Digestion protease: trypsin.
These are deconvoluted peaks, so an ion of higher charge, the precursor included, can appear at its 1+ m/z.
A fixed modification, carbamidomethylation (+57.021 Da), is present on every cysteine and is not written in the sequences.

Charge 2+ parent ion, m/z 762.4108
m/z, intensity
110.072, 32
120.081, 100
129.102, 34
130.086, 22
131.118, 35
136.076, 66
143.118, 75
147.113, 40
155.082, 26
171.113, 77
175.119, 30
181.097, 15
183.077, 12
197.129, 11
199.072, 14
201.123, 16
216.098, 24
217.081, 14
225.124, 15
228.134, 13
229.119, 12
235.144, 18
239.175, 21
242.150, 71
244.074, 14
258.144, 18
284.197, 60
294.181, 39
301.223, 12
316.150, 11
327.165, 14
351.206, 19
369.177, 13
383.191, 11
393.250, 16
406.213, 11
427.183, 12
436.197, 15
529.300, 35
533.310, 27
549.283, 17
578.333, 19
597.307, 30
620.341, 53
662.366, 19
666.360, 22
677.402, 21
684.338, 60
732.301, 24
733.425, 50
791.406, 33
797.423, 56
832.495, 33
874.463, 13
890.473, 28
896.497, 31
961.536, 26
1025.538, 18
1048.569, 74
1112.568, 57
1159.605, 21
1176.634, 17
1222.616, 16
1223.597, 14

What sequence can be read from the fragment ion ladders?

Neutral precursor mass: 1522.807 Da, from m/z 762.4108 at charge 2+.

y ions, from the C-terminus, starting at water plus a proton (19.018):
y1 147.113: +128.095 = K
y2 294.181: +147.068 = F
y3 393.250: +99.069 = V
y5 597.307: +204.057 = maybe G + M(+15.99); order not shown
y6 684.338: +87.031 = S
y7 797.423: +113.085 = L/I
y8 896.497: +99.074 = V
y9 1025.538: +129.041 = E
y10 1112.568: +87.030 = S
From the final y ion to the whole peptide (MH+): 411.25 = an unread stretch

b ladder as read from the N-terminus, with a proton (1.007) as the base:
b2 171.113: +170.106 = maybe A + V, or G + L/I; order not shown
b3 284.197: +113.084 = L/I

Joining the ladders at b 284.197 and y 1112.568: 128.06 = Q

The steps fix <170.106>LQSEVLS<204.057>VFK, where a mass stands for residues that they leave open. L is written for L/I.

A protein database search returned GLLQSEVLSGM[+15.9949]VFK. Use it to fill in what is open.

The gap of 170.106 is GL, calculated 170.106.
The gap of 204.057 is GM[+15.9949], calculated 204.057.
Total: 1522.807 Da calculated, 1522.807 Da from the precursor.

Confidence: near certain, 99%
Peak labels:
147.11,y1
294.18,y2
393.25,y3
597.31,y5
684.34,y6
797.42,y7
896.50,y8
1025.54,y9
1112.57,y10
171.11,b2
284.20,b3
129.10,y1-H2O
130.09,y1-NH3
533.31,y5-CH4SO
620.34,y6-CH4SO
733.43,y7-CH4SO
832.50,y8-CH4SO
961.54,y9-CH4SO
1048.57,y10-CH4SO
1176.63,y11-CH4SO
1222.62,y11-H2O
1223.60,y11-NH3
143.12,a2
258.14,int LSG
316.15,int SEV
120.08,imm. F